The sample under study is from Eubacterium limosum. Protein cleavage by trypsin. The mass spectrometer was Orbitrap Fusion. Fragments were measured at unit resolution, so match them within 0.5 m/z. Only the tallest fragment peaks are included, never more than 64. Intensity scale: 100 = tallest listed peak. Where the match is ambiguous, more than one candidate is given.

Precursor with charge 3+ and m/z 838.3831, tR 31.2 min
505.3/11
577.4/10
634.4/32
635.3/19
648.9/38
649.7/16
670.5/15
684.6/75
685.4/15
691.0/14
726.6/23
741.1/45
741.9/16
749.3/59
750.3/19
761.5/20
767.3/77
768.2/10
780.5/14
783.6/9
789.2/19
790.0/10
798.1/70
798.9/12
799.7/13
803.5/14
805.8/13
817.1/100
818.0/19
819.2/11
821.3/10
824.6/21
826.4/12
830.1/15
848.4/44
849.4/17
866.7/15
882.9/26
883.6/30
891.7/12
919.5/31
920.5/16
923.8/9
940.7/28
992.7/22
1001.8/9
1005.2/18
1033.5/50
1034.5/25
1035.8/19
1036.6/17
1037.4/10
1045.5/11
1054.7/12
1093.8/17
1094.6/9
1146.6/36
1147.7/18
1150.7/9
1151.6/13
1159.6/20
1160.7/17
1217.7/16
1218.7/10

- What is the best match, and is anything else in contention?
  1. VDIDSHDTFEHALNAVDEVC(cam)AR: 99%

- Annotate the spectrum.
  505.3 [y4], 634.4 [y5], 749.3 [y6], 848.4 [y7], 919.5 [y8], 1033.5 [y9], 1146.6 [y10], 1217.7 [y11], 866.7 [y15^2], 992.7 [y17^2], 1093.8 [y19^2], 767.3 [y20^3], 1159.6 [b10], 648.9 [b11^2], 684.6 [b12^2], 741.1 [b13^2], 798.1 [b14^2], 882.9 [b16^2], 940.7 [b17^2], 1005.2 [b18^2], 1054.7 [b19^2], 824.6 [b15-H2O^2], 750.3 [y6 M+1], 849.4 [y7 M+1], 920.5 [y8 M+1], 1034.5 [y9 M+1], 1147.7 [y10 M+1], 1160.7 [b10 M+1], 1218.7 [y11 M+1]